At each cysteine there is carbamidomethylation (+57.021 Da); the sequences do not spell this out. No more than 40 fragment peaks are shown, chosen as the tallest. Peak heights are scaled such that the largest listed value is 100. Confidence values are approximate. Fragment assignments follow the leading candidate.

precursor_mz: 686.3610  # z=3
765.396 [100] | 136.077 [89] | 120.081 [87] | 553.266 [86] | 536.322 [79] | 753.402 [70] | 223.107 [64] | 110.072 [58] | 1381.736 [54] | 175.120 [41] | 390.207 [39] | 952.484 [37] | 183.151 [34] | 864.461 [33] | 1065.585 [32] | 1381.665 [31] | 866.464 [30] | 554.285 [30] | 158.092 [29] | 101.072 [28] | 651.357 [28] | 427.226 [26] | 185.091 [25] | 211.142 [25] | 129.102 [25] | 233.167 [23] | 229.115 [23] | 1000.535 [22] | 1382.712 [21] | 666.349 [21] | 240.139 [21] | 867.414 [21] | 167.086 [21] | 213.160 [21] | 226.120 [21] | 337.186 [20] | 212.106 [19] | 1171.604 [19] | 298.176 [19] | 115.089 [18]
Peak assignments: immonium F at 120.081, immonium Y at 136.077, y1-NH3 at 158.092, y1 at 175.120, a2 at 223.107, internal PSL at 298.176, y4 at 536.322, y5 at 651.357, y6 at 765.396, y7 at 864.461, y10 at 1171.604, y12 at 1381.736
Best match: SYPSLKPLGSYVNDFLTR - 0.90
Modified residues: none
Molecular formula: C95H145N23O28
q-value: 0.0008
Organism: Oryctolagus cuniculus
Order taken from the database: S1-K6, P7-L8, G9-Y11, F15-T17

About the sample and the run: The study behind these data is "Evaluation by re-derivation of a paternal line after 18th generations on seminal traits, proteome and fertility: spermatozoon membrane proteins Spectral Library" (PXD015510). This sample is of Oryctolagus cuniculus cuniculus origin. Enzyme used for proteolysis: trypsin. Instrument for these spectra: TripleTOF 5600.